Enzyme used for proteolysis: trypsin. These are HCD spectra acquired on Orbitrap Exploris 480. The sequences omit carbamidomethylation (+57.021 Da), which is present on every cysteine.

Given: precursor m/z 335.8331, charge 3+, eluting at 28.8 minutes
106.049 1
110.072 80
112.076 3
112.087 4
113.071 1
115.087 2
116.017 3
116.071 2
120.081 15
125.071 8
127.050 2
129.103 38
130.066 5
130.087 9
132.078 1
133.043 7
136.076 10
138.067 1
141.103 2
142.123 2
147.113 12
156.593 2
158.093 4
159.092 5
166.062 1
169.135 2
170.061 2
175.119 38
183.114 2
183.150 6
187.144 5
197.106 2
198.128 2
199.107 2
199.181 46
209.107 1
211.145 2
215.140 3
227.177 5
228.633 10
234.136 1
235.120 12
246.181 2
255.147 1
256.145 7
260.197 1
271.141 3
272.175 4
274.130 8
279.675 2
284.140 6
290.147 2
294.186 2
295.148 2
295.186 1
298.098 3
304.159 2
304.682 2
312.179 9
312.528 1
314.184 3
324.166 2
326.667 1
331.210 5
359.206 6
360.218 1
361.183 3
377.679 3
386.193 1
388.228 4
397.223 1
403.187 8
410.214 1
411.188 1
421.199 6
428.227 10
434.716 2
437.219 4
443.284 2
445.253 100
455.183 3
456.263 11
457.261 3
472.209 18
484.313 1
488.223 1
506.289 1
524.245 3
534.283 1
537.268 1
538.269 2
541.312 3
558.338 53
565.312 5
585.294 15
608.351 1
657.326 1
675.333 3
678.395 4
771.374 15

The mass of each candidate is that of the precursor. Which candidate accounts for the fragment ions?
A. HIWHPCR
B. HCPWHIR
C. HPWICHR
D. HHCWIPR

Candidate C.

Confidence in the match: very high
Ion assignments: [(110.072, "imm(H)"), (112.087, "imm(R-NH3)"), (133.043, "imm(C(cam))"), (156.593, "y2++"), (158.093, "y1-NH3"), (159.092, "imm(W)"), (175.119, "y1"), (235.120, "b2"), (290.147, "y6+++"), (312.179, "y2"), (377.679, "y5-NH3++"), (386.193, "y5++"), (397.223, "int PWI"), (403.187, "b3-H2O"), (421.199, "b3"), (434.716, "y6++"), (455.183, "y3-NH3"), (472.209, "y3"), (506.289, "a4"), (534.283, "b4"), (585.294, "y4"), (771.374, "y5")]